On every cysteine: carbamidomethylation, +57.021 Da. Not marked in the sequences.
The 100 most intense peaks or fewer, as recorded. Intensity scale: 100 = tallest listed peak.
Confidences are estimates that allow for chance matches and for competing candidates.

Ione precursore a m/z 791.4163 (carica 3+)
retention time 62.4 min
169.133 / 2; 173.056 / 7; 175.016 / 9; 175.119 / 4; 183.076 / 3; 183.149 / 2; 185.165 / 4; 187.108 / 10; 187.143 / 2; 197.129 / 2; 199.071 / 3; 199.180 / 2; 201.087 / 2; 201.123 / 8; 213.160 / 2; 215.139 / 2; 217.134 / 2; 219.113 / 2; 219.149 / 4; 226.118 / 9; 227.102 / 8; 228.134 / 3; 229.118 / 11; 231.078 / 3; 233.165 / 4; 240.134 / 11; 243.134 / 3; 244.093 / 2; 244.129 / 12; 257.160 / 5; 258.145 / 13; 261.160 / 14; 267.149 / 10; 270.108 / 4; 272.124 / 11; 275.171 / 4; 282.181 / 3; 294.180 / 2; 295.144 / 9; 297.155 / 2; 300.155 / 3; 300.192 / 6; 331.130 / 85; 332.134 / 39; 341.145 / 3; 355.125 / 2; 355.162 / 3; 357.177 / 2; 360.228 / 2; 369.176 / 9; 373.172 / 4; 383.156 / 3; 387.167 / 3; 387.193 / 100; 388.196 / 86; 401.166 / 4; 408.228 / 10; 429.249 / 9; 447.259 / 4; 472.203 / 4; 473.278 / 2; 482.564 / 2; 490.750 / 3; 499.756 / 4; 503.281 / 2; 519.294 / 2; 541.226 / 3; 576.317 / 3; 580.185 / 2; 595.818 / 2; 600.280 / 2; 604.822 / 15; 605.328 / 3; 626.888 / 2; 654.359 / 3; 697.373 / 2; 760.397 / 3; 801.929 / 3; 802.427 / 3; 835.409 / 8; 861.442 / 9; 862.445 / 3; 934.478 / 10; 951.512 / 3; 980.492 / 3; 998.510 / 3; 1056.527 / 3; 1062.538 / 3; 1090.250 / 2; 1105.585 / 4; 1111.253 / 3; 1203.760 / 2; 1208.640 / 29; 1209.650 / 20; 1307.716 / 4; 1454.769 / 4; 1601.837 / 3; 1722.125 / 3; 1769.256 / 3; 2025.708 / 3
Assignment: N[Deamidated]GVEASVLFFVPLHTWAEVQK [0.95]
Modified residues: deamidation on N1
Molecular formula: C112H166N26O31
Calculated monoisotopic mass: 2371.2212 Da
Precursor mass error: +2.5 ppm
Share of listed intensity explained: 27%
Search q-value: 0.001
Explained peaks:
173.056 b2
244.129 a3
257.160 y2-H2O
258.145 y2-NH3
272.124 b3
275.171 y2
282.181 internal SVL-H2O
300.155 internal VEA
300.192 internal SVL
357.177 internal EVQ
360.228 internal VLF
373.172 a4
383.156 b4-H2O
387.167 internal WAE
401.166 b4
408.228 internal LFF
447.259 internal SVLF
472.203 b5
490.750 y8-H2O 2+
499.756 y8 2+
503.281 y4
541.226 b6-H2O
595.818 y10-H2O 2+
604.822 y10 2+
605.328 y10 2+ isotope
654.359 y11 2+
760.397 y6
861.442 y7
862.445 y7 isotope
980.492 y8-H2O
998.510 y8
1208.640 y10
1209.650 y10 isotope
1307.716 y11
1454.769 y12
1601.837 y13

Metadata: Proteins were digested with trypsin. Note that the data were acquired on Q Exactive with HCD fragmentation.